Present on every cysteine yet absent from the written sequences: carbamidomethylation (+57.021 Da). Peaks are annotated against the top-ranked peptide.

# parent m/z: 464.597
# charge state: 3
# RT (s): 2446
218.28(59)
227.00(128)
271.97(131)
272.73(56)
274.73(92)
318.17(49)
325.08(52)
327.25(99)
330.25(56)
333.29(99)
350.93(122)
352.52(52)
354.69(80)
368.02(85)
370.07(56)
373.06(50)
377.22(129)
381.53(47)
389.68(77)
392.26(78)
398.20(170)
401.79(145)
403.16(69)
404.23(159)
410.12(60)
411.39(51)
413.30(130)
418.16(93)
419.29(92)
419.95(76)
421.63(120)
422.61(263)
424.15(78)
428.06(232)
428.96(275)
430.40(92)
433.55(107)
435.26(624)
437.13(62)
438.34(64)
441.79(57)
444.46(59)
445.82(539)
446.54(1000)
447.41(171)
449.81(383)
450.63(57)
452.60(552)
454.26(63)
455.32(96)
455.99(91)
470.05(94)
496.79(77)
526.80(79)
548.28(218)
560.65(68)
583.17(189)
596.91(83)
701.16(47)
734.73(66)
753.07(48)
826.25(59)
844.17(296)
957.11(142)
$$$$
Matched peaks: 227.00 is b(2); 271.97 is y(2); 274.73 is y(4)^2; 354.69 is y(5)^2; 398.20 is y(6)^2; 422.61 is b(8)^2; 435.26 is y(3); 441.79 is y(7)^2; 470.05 is y(8)^2 or b(9)-H2O^2; 526.80 is y(9)^2; 548.28 is y(4); 560.65 is b(10)^2; 583.17 is y(10)^2; 826.25 is b(8)-H2O; 844.17 is b(8)
Best candidate: LLLLGSSCIYPR
Confidence in the match: 99%
Modifications: only the fixed ones
Formula: C63H106N16O17S
Monoisotopic mass: 1390.7643 Da
Intensity explained: 28%
From protein: GDP-L-fucose synthase (fcl, A0A2T5IQ35)

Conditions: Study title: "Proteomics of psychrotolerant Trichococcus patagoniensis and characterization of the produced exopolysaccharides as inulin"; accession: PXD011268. The specimen is from Trichococcus patagoniensis. The protein sample was treated with trypsin for digestion. Mass spectrometer LTQ Orbitrap, fragmentation CID. Expect fragment mass errors of up to 0.5 m/z.